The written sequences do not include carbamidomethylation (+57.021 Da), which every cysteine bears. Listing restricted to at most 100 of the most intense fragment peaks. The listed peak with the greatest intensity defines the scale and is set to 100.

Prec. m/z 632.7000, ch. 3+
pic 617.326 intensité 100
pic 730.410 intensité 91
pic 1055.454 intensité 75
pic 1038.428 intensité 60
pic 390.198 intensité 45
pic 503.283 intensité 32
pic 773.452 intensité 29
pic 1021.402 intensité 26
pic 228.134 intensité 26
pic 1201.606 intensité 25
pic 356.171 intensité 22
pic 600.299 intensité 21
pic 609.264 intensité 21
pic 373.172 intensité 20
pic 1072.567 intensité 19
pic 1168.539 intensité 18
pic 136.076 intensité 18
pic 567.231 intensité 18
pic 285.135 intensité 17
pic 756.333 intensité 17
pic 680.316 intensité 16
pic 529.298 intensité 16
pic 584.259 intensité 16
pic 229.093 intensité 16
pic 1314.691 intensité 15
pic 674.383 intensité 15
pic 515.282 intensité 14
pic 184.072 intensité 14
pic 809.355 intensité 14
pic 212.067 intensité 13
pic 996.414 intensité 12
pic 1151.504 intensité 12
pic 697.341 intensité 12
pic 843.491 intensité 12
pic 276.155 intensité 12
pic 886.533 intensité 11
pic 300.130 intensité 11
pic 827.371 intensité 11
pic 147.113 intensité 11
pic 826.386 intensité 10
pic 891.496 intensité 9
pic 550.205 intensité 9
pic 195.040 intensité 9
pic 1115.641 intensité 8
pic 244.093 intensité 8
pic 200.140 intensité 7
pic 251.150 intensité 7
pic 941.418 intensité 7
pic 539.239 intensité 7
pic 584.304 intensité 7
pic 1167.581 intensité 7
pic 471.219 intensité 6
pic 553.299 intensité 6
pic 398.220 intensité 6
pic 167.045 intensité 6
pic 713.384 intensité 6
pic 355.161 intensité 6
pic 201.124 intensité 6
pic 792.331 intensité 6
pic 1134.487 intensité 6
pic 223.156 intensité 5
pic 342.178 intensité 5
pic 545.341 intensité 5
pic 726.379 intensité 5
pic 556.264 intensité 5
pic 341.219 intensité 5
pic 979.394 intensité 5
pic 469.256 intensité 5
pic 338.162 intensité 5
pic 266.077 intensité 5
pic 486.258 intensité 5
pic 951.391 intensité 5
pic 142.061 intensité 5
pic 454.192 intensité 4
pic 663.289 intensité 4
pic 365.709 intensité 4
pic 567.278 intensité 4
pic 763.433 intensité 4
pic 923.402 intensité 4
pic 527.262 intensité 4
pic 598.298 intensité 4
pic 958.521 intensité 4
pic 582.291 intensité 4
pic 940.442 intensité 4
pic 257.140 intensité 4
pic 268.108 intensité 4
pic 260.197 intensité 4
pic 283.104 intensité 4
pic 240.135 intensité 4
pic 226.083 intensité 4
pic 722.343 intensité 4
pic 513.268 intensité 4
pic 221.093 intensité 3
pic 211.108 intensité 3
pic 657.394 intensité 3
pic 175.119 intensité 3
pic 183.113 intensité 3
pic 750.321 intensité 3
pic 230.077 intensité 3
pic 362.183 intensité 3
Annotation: [(175.12, "y(1)"), (545.34, "y(4)"), (674.38, "y(5)"), (773.45, "y(6)"), (886.53, "y(7)"), (1115.64, "y(9)"), (200.14, "y(3)-NH3²⁺"), (553.30, "b(5)-H2O"), (763.43, "b(7)-H2O")]
Proposed peptides:
1. EALKEPITQIVEEIKR (90%)
PTMs: none | Formula: C84H146N22O27 | Explained intensity: 7% | From protein: Cell shape-determining protein MreB (mreB, A0A0B7GWY9) | Protein positions: 251-266 | Order not fixed by the main ion series: E1-I7, T8-Q9, E13-K15
Probably mixed in: NNAFHIEGGDILNINEK, charge 3, m/z 633.32; its peaks: y(1) 147.11, b(2) 229.09, y(2) 276.16, b(3) 300.13, y(3) 390.20, y(4) 503.28, b(5) 584.26, y(5) 617.33, b(6) 697.34, y(6) 730.41, b(7) 826.39, y(7) 843.49, y(8) 958.52, b(10) 1055.45, y(10) 1072.57, b(11) 1168.54, y(11) 1201.61, y(12) 1314.69

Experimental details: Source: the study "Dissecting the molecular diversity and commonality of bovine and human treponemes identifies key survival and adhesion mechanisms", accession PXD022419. Recorded for this sample: organism: Treponema phagedenis; material: cell pellet. Protease: trypsin. The mass spectrometer used for acquisition was Q Exactive.